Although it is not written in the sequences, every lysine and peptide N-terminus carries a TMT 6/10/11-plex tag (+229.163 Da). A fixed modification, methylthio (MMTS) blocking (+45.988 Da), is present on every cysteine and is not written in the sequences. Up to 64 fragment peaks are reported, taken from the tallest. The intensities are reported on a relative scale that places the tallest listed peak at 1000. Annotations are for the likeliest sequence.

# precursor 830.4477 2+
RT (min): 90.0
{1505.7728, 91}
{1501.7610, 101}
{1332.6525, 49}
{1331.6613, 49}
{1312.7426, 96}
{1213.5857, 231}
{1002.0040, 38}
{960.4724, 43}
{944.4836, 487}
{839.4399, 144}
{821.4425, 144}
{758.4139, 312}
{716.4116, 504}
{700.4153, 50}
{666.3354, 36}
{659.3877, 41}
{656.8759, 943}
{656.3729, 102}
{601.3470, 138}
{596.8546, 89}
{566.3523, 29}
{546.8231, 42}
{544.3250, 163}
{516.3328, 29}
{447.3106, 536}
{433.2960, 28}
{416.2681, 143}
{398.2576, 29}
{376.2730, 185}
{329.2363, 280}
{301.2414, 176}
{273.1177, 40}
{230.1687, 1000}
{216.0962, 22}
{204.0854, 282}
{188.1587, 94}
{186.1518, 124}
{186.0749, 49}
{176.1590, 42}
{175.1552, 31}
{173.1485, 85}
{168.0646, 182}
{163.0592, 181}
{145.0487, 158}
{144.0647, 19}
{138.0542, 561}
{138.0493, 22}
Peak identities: 230.1687 -> whole tag, 273.1177 -> internal SQG, 301.2414 -> a(1), 329.2363 -> b(1), 376.2730 -> y(1), 398.2576 -> b(2)-H2O, 416.2681 -> b(2), 447.3106 -> y(2), 516.3328 -> a(3), 544.3250 -> b(3), 601.3470 -> b(4), 659.3877 -> y(4), 666.3354 -> y(11)++, 700.4153 -> b(5), 716.4116 -> y(5), 821.4425 -> precursor-H2O++, 944.4836 -> b(7), 960.4724 -> y(7), 1213.5857 -> b(10), 1331.6613 -> y(11)
Best match: VSQGVEDGPDAK, probability 0.99
Monoisotopic mass: 1658.8881 Da
Precursor mass error: -4.4 ppm
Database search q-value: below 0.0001
Observed mass: 1658.881 Da

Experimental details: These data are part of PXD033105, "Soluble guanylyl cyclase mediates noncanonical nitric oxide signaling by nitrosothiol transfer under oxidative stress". The study's record names Mus musculus and Rattus norvegicus. Enzyme used for proteolysis: trypsin. Analysis was carried out on Q Exactive HF.